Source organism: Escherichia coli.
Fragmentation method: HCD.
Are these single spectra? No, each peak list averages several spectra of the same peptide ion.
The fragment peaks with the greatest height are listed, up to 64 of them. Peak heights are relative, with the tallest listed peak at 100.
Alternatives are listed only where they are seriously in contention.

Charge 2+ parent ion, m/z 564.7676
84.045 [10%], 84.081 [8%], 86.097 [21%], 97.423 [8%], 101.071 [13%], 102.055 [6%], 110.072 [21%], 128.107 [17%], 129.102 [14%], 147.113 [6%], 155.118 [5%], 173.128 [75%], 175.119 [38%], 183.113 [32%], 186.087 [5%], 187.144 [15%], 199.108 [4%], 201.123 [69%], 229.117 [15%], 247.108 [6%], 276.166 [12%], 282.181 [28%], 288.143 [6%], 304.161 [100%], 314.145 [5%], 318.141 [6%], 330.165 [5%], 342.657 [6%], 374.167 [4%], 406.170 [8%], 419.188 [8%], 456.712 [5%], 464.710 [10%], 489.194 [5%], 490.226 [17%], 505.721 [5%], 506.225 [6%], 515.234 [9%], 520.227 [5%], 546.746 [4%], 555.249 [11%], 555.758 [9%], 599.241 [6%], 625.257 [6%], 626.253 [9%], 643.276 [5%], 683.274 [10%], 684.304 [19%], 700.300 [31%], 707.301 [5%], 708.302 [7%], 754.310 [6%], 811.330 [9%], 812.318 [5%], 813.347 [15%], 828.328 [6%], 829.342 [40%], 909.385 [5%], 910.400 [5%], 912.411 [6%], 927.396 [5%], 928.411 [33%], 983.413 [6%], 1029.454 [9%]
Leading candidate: VTVEGH(ox)ADER
Estimated probability: 99%
Other candidates: -
Formula: C45H73N15O19
Calculated monoisotopic mass: 1127.5207 Da
Source protein: Peptidoglycan-associated lipoprotein (pal, P0A912)
Protein's organism: Escherichia coli
Residues the ladder does not order: none
Interpreted peaks:
Imm-E-H2O	84.045
Imm-E	102.055
Imm-H	110.072
a2	173.128
y1	175.119
b2-H2O	183.113
b2	201.123
internal VE	229.117
b3-H2O	282.181
y2	304.161
internal TVE	330.165
y7-H2O++	406.170
y3	419.188
y8++	464.710
y4	490.226
y9-H2O++	506.225
y9++	515.234
p-H2O++	555.758
y5-NH3	626.253
y5	643.276
y6-NH3	683.274
y6	700.300
y7-H2O	811.330
y7-NH3	812.318
y7	829.342
y8-H2O	910.400
y8	928.411
y9	1029.454